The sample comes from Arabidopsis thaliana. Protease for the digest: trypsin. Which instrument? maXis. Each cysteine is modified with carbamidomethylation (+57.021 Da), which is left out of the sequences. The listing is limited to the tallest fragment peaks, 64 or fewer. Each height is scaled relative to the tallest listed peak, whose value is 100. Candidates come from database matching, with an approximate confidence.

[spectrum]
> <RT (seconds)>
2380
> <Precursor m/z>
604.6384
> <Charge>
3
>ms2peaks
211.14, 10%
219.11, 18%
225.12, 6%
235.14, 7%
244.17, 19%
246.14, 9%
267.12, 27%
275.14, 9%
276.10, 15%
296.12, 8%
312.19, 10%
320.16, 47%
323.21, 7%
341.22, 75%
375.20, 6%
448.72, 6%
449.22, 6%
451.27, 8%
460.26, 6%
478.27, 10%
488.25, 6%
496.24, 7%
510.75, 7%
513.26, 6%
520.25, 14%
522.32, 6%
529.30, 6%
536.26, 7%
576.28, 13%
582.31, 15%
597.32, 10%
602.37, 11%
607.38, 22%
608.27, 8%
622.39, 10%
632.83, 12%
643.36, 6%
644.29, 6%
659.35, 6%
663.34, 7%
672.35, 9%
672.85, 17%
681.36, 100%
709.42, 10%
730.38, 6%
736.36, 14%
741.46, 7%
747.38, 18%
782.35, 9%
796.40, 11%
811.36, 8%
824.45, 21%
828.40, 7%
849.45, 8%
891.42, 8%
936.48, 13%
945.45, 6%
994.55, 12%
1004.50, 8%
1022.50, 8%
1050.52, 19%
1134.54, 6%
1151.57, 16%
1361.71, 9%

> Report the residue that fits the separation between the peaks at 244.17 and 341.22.
The gap is 97.05, which matches proline (P), residue mass 97.05.

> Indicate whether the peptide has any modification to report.
None.

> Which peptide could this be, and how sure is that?
GVYMPLTNSLEEHPPK
Est. probability: 0.99
Lower-ranked matches: nothing close

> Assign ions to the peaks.
211.14	internal-PL
244.17	y2
312.19	internal-PLT
320.16	b3
323.21	y3-H2O
341.22	y3
478.27	y4
513.26	internal-PLTNS
576.28	y10++
632.83	y11++
672.35	y12-H2O++
672.85	y12-NH3++
681.36	y12++
736.36	y6
828.40	y14++
849.45	y7
936.48	y8
945.45	b9-H2O
1050.52	y9
1134.54	y10-NH3
1151.57	y10
1361.71	y12

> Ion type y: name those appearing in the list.
y2, y3, y4, y6, y7, y8, y9, y10, y11, y12 and y14.